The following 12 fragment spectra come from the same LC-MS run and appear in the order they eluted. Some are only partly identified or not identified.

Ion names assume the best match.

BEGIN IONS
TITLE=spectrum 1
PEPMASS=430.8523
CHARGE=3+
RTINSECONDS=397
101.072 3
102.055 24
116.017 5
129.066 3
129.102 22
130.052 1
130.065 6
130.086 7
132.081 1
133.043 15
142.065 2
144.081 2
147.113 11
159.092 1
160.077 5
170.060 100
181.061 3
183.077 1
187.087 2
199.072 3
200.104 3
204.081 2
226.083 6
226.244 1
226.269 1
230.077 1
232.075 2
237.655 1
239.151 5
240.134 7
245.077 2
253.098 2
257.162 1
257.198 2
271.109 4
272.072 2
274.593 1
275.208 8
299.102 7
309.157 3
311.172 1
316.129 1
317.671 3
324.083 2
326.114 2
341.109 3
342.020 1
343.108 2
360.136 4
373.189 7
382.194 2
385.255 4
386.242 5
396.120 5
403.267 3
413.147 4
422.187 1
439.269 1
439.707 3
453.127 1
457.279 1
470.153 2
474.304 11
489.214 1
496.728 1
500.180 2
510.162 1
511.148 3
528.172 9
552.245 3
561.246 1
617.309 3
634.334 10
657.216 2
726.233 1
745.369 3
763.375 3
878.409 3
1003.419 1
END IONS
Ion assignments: nothing assigned
Assignment: no peptide assigned

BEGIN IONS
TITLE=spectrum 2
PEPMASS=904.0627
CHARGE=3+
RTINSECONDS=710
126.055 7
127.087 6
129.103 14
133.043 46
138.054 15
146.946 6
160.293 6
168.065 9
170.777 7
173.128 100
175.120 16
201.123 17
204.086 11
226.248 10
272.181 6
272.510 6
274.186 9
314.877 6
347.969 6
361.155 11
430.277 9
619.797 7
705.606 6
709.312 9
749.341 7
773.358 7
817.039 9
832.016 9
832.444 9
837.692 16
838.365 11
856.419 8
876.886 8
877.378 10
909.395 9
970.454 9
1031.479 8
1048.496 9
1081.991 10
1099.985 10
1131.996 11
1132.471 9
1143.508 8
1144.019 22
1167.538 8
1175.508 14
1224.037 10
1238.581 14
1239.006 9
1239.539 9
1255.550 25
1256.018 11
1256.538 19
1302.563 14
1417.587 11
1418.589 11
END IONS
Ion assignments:
175.12  y1
274.19  y2
430.28  y4
856.42  y7
970.45  y8
1302.56  y11
1417.59  y12
709.31  y12(2+)
773.36  y13(2+)
1132.00  y19(2+)
1175.51  y20(2+)
1255.55  y21(2+)
201.12  b2
361.16  b3
173.13  a2
133.04  C(cam) immonium
1418.59  y12 iso1
Assignment: SIC[+57.0215]STTNIQC[+57.0215]KN[+0.9840]GQM[+15.9949]NC[+57.0215]HEGVVR (almost certain, 98%)
Modified residues: carbamidomethylation on C3, carbamidomethylation on C10, deamidation on N12, oxidation on M15 and carbamidomethylation on C17
Precursor error: -2.4 ppm
Matched intensity: 47%
Cleavages seen: 11 of 22
Stretches of unproven order: S1-I2, T5-C10, G13-M15, C17-E19, G20-V21

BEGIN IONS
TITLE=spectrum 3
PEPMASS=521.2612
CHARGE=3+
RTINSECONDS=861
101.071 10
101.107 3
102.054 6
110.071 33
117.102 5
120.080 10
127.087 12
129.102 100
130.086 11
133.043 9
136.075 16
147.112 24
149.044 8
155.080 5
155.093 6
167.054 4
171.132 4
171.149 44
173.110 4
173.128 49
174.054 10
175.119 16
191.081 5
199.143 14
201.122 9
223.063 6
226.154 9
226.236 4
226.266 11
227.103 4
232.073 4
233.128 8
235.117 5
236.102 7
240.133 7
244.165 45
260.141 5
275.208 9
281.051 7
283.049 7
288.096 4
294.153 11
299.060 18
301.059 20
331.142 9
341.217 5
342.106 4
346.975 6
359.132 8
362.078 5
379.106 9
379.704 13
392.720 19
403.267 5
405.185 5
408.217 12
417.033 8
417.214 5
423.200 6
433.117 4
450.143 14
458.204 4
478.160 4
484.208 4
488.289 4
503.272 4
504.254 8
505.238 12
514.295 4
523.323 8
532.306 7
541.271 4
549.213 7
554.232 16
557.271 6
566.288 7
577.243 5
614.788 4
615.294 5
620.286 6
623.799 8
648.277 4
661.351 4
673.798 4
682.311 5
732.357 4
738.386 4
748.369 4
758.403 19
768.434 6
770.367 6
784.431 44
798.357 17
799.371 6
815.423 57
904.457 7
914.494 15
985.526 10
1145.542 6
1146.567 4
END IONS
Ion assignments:
147.11  y1
275.21  y2
403.27  y3
532.31  y4
661.35  y5
758.40  y6
379.70  y6(2+)
815.42  y7
408.22  y7(2+)
914.49  y8
985.53  y9
1145.54  y10
682.31  y11(2+)
199.14  b2
417.21  b3
577.24  b4
648.28  b5
129.10  y1-18
130.09  y1-17
514.30  y4-18
673.80  y11-17(2+)
171.15  a2
620.29  a5
331.14  C[+57.0215]AV internal
450.14  W[+31.9898]C[+57.0215]A internal
549.21  VW[+31.9898]C[+57.0215]A internal
101.07  Q immonium
101.11  K immonium
102.05  E immonium
133.04  C(cam) immonium
Assignment: VVW[+31.9898]C[+57.0215]AVGPEEQKK (highly likely, 90%)
Modified residues: dioxidation on W3 and carbamidomethylation on C4
Precursor error: +0.7 ppm
Matched intensity: 40%
Cleavages seen: 11 of 12
Stretches of unproven order: none

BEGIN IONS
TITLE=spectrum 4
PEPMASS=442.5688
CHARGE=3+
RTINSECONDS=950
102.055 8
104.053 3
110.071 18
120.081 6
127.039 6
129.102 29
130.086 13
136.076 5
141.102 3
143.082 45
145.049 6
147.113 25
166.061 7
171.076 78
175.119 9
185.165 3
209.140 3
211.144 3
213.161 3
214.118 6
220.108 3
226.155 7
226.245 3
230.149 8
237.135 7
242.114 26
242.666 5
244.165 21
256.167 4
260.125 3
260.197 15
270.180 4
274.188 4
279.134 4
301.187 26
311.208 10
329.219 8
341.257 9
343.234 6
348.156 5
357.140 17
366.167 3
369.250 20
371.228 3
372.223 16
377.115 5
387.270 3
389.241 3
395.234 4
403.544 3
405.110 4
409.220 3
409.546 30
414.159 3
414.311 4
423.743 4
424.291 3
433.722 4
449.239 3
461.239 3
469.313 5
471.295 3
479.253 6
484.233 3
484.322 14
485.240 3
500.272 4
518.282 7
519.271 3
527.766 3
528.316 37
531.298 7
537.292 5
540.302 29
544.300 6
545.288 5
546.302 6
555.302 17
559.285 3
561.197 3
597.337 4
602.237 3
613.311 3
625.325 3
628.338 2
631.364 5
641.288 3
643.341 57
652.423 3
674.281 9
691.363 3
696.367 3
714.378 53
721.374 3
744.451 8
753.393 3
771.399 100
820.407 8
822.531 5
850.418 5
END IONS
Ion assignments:
175.12  y1
274.19  y2
387.27  y3
484.32  y4
242.67  y4(2+)
652.42  y6
822.53  y8
545.29  y10(2+)
409.55  y11(3+)
237.14  b2
561.20  b5
674.28  b6
479.25  y9-18(2+)
209.14  a2
110.07  H immonium
Assignment: VHNEGLPAPIVR and an aluminium ion in place of three protons (+23.958 Da), position not fixed by the fragments (about even, 40%) or another sequence or form (about even, 60%)

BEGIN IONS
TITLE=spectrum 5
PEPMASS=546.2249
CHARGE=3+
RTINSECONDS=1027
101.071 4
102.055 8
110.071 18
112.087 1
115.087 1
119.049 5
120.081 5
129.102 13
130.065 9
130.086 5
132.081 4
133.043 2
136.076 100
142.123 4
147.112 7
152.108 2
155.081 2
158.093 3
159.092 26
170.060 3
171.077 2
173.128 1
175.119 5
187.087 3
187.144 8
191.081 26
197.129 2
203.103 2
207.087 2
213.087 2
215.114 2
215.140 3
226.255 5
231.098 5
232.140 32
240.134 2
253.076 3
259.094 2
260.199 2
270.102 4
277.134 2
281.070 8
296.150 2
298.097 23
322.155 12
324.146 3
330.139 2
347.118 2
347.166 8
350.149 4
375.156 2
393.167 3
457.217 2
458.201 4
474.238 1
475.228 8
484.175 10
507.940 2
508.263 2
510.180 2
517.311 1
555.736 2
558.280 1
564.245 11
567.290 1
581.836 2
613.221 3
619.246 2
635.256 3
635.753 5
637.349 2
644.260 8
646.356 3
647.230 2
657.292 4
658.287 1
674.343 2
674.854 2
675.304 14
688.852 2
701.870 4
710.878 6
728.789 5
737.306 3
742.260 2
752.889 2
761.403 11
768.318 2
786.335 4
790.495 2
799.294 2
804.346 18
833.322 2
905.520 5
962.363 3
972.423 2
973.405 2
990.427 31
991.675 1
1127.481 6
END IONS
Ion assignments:
175.12  y1
232.14  y2
347.17  y3
475.23  y4
675.30  y6
804.35  y7
990.43  y8
1127.48  y9
564.25  y9(2+)
644.26  y10(2+)
737.31  y11(2+)
350.15  b2
510.18  b3
833.32  b5
962.36  b6
158.09  y1-17
215.11  y2-17
330.14  y3-17
457.22  y4-18
458.20  y4-17
657.29  y6-18
786.34  y7-18
972.42  y8-18
973.41  y8-17
555.74  y9-17(2+)
635.26  y10-18(2+)
635.75  y10-17(2+)
728.79  y11-17(2+)
322.16  a2
231.10  EE-28 internal
259.09  EE internal
270.10  C[+57.0215]H-28 internal
296.15  HW-28 internal
298.10  C[+57.0215]H internal
324.15  HW internal
347.12  WC[+57.0215] internal
484.18  WC[+57.0215]H internal
613.22  C[+57.0215]HWE internal
101.07  Q immonium
102.06  E immonium
110.07  H immonium
112.09  R-17 immonium
133.04  C(cam) immonium
136.08  Y immonium
159.09  W immonium
Assignment: YWC[+57.0215]HWEEAQN[+0.9840]GR (almost certain, 99%)
Modified residues: carbamidomethylation on C3 and deamidation on N10
Precursor error: +0.2 ppm
Matched intensity: 68%
Cleavages seen: 10 of 11
Stretches of unproven order: E7-A8

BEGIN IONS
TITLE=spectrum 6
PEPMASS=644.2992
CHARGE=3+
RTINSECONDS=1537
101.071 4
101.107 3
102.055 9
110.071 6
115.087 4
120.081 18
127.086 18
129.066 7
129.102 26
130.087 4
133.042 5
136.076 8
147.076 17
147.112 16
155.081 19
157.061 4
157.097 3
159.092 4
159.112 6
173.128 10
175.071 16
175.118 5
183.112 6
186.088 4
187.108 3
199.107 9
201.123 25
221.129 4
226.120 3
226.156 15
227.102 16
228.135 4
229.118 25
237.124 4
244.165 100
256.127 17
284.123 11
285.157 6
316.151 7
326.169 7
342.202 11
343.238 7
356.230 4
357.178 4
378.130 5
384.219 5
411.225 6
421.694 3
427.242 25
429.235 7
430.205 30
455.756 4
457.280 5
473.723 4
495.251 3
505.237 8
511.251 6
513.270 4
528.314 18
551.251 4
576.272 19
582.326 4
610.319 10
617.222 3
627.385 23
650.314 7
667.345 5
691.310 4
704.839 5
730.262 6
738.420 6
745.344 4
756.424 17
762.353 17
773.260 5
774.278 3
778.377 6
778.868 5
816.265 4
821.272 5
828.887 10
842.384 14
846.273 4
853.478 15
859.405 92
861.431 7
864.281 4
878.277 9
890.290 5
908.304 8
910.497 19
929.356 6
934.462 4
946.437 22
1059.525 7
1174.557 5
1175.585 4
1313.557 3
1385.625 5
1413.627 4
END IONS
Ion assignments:
147.11  y1
244.17  y2
343.24  y3
457.28  y4
528.31  y5
627.39  y6
756.42  y7
853.48  y8
427.24  y8(2+)
910.50  y9
455.76  y9(2+)
175.07  b2
821.27  b7
908.30  b8
129.10  y1-18
130.09  y1-17
226.16  y2-18
738.42  y7-18
157.06  b2-18
256.13  b3-18
357.18  b4-18
890.29  b8-18
147.08  a2
284.12  GPE internal
285.16  VAN internal
326.17  PEV internal
511.25  PEVAN internal
610.32  PEVANV internal
101.11  K immonium
102.06  E immonium
120.08  F immonium
133.04  C(cam) immonium
Assignment: SSVTFDC[+57.0215]SLGPEVANVPK and an aluminium ion in place of three protons (+23.958 Da), position not fixed by the fragments (highly likely, 90%)

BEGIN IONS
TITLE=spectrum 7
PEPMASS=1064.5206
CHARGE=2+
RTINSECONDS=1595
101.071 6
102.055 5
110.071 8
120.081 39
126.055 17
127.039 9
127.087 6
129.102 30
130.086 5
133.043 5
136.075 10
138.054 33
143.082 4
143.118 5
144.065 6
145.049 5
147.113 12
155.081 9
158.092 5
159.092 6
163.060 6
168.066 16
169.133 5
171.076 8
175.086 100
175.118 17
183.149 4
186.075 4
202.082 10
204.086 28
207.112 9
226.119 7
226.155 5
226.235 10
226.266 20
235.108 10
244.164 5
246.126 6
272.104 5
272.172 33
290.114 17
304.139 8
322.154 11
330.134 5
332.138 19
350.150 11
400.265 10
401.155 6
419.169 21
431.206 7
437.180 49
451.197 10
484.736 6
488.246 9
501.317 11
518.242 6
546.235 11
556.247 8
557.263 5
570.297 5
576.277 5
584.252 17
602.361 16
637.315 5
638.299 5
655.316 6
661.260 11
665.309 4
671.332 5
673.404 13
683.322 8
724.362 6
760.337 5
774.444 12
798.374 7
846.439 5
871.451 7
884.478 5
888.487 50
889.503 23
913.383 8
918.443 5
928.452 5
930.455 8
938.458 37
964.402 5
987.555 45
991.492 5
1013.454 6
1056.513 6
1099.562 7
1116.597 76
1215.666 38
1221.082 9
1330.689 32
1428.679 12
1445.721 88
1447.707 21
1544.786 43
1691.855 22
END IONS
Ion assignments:
175.12  y1
272.17  y2
400.27  y3
501.32  y4
602.36  y5
673.40  y6
774.44  y7
888.49  y8
987.56  y9
1116.60  y10
1215.67  y11
1330.69  y12
1445.72  y13
1544.79  y14
1691.86  y15
846.44  y15(2+)
235.11  b2
437.18  b3
584.25  b4
683.32  b5
158.09  y1-17
1099.56  y10-17
938.46  y16-18(2+)
419.17  b3-18
665.31  b5-18
207.11  a2
226.16  KP internal
272.10  SW[+15.9949]-18 internal
290.11  SW[+15.9949] internal
322.15  W[+15.9949]F-28 internal
350.15  W[+15.9949]F internal
102.06  E immonium
120.08  F immonium
159.09  W immonium
Assignment: FSW[+15.9949]FVDDVEVNTATTKPR (highly likely, 90%)
Modified residues: oxidation on W3
Precursor error: -0.3 ppm
Matched intensity: 53%
Cleavages seen: 16 of 17
Stretches of unproven order: F1-S2

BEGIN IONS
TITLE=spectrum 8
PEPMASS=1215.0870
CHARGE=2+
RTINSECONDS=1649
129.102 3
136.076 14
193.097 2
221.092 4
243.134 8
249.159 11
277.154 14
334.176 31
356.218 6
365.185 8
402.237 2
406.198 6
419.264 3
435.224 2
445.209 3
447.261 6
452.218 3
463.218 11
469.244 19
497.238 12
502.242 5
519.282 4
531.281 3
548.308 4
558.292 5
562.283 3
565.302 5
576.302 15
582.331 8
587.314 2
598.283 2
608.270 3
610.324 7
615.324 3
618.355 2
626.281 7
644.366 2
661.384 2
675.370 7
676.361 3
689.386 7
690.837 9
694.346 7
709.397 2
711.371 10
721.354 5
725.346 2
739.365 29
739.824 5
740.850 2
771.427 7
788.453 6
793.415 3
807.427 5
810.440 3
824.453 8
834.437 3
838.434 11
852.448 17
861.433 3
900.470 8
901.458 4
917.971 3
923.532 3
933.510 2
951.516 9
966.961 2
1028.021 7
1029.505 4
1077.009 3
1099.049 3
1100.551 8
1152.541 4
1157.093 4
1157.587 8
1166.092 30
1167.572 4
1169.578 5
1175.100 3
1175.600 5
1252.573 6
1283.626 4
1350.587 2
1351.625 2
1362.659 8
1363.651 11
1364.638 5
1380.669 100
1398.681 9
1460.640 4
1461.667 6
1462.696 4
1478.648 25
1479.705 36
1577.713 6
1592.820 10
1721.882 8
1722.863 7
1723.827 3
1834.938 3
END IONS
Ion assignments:
365.19  y3
502.24  y4
615.32  y5
771.43  y6
900.47  y7
1029.51  y8
1100.55  y9
1478.65  y12
739.82  y12(2+)
1577.71  y13
966.96  y16(2+)
1077.01  y18(2+)
277.15  b2
334.18  b3
497.24  b4
610.32  b5
739.37  b6
852.45  b7
951.52  b8
129.10  y1-18
1169.58  y10-98
1380.67  y12-98
1460.64  y12-18
690.84  y12-98(2+)
1592.82  y14-98
861.43  y15-98(2+)
1834.94  y16-98
917.97  y16-98(2+)
1028.02  y18-98(2+)
721.35  b6-18
834.44  b7-18
933.51  b8-18
249.16  a2
469.24  a4
582.33  a5
711.37  a6
824.45  a7
1166.09  precursor-98(2+)
193.10  GY-28 internal
221.09  GY internal
243.13  LE internal
356.22  LEI internal
406.20  YLE internal
447.26  LGYL internal
463.22  GYLE internal
519.28  YLEI internal
136.08  Y immonium
Assignment: YLGYLEIVPNS[+79.9663]AEERLHSMK (almost certain, 98%)
Modified residues: phosphorylation on S11
Precursor error: +4.0 ppm
Matched intensity: 65%
Cleavages seen: 14 of 19
Stretches of unproven order: Y1-L2, P9-S11, S18-K20

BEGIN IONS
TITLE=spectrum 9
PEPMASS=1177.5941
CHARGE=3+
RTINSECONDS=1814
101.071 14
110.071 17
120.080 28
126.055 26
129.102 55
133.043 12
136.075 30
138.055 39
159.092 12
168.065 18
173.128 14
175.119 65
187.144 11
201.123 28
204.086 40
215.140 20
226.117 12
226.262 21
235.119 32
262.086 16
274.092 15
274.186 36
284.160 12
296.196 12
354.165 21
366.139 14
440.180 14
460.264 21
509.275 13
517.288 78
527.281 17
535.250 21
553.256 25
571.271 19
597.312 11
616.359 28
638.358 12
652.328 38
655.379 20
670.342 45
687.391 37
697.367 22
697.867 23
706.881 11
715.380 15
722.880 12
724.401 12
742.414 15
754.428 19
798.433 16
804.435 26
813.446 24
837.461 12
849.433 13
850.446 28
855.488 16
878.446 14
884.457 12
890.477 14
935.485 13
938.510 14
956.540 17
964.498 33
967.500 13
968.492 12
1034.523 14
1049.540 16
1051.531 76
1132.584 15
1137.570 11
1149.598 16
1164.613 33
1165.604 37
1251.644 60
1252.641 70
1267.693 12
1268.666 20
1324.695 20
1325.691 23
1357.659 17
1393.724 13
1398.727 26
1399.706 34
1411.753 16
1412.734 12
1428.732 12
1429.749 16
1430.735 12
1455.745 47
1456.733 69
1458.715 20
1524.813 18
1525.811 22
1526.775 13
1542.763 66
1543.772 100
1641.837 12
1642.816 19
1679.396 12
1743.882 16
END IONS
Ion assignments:
175.12  y1
274.19  y2
460.26  y3
517.29  y4
616.36  y5
687.39  y6
850.45  y7
964.50  y8
1051.53  y9
1164.61  y10
1251.64  y11
1398.73  y12
1455.75  y13
1542.76  y14
1641.84  y15
571.27  b6
670.34  b7
798.43  b8
1325.69  b13
1412.73  b14
1525.81  b15
1357.66  y25-17(2+)
440.18  b5-18
553.26  b6-18
652.33  b7-18
697.87  b14-18(2+)
173.13  SL-28 internal
187.14  TL-28 internal
201.12  SL internal
215.14  TL internal
262.09  TC[+57.0215] internal
120.08  F immonium
133.04  C(cam) immonium
136.08  Y immonium
159.09  W immonium
1252.64  y11 iso1
1543.77  y14 iso1
Assignment: ESGPSLVKPSQ[+0.9840]TLSLTC[+57.0215]TVSGFSLSNYAVGWVR selected as M+2 (about even, 55%) or ESGPSLVKPSQTLSLTC[+57.0215]TVSGFSLSNYAVGWVR selected as M+3 (less likely, 35%)

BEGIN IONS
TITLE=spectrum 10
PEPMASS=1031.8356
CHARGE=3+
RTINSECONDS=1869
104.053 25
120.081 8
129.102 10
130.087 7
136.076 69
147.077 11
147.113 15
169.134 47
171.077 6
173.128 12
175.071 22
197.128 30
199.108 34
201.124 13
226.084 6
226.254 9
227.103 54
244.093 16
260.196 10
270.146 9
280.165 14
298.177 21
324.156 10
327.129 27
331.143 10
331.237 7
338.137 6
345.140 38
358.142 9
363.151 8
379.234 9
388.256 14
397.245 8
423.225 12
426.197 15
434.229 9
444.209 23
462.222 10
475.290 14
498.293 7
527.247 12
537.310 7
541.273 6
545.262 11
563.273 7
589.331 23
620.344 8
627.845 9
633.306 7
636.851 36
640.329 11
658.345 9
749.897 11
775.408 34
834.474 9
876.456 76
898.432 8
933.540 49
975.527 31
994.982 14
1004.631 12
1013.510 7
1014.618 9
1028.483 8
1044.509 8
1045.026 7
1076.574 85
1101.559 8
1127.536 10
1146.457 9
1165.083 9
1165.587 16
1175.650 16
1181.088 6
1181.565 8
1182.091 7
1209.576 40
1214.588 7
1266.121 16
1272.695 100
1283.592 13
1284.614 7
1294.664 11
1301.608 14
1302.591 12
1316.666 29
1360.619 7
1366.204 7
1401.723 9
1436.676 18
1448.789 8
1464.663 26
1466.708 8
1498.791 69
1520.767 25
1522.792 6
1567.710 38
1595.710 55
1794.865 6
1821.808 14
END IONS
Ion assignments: nothing assigned
Assignment: not identified

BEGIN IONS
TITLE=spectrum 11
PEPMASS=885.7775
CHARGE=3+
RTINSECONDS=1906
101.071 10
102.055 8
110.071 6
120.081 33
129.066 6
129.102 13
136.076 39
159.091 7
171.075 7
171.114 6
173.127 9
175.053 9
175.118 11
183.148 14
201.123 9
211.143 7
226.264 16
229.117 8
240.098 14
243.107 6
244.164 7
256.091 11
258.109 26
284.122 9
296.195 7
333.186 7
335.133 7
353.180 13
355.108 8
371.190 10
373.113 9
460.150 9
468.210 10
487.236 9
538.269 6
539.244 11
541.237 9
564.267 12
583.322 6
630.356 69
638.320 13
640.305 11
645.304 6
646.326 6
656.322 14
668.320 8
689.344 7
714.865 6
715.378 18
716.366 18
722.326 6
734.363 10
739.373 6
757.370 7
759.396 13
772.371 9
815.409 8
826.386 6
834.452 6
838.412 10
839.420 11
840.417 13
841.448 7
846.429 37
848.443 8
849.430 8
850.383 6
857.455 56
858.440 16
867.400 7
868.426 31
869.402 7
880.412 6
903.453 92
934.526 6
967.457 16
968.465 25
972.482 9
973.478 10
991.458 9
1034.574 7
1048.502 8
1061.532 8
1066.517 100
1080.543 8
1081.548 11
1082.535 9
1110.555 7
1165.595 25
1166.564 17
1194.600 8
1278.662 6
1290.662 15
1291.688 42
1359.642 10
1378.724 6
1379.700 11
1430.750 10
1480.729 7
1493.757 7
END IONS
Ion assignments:
175.12  y1
333.19  y3
630.36  y6
759.40  y7
846.43  y8
903.45  y9
1066.52  y10
1165.60  y11
1278.66  y12
258.11  b2
371.19  b3
656.32  b6
757.37  b7
991.46  b9
1048.50  y10-18
240.10  b2-18
353.18  b3-18
468.21  b4-18
539.24  b5-18
638.32  b6-18
826.39  b8-18
1359.64  b13-18
102.06  a1
171.11  AV internal
173.13  VT-28 internal
201.12  VT internal
229.12  IN[+0.9840] internal
101.07  Q immonium
120.08  F immonium
136.08  Y immonium
Assignment: EQIN[+0.9840]AVTSFLDASLVYGSEPSLASR (almost certain, 98%)
Modified residues: deamidation on N4
Precursor error: +1.2 ppm
Matched intensity: 46%
Cleavages seen: 14 of 24
Stretches of unproven order: E1-Q2, N4-V6, S8-F9, L10-S13, P20-L22, A23-S24

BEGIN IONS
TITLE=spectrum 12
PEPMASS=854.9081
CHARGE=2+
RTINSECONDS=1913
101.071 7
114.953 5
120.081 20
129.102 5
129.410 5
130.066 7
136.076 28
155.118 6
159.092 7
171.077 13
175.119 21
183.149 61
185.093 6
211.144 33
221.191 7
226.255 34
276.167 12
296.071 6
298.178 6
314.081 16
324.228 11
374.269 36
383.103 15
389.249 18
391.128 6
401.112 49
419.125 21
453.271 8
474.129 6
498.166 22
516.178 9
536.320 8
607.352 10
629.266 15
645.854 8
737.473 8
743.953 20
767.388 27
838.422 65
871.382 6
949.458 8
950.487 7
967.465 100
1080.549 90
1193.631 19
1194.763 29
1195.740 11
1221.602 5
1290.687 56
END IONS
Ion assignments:
175.12  y1
276.17  y2
389.25  y3
536.32  y4
607.35  y5
767.39  y6
838.42  y7
967.47  y8
1080.55  y9
1193.63  y10
1290.69  y11
645.85  y11(2+)
419.13  b4
516.18  b5
629.27  b6
871.38  b8
949.46  y8-18
314.08  b3-18
401.11  b4-18
498.17  b5-18
391.13  a4
183.15  PL-28 internal
185.09  SP internal
211.14  PL internal
298.18  SPL internal
324.23  PLL internal
453.27  PLLE internal
120.08  F immonium
Assignment: C[+39.9949]STSPLLEAC[+57.0215]AFLTR (more likely than not, 70%) or another sequence or form (less likely, 30%)

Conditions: The sample was digested using trypsin. The data come from Orbitrap Exploris 480.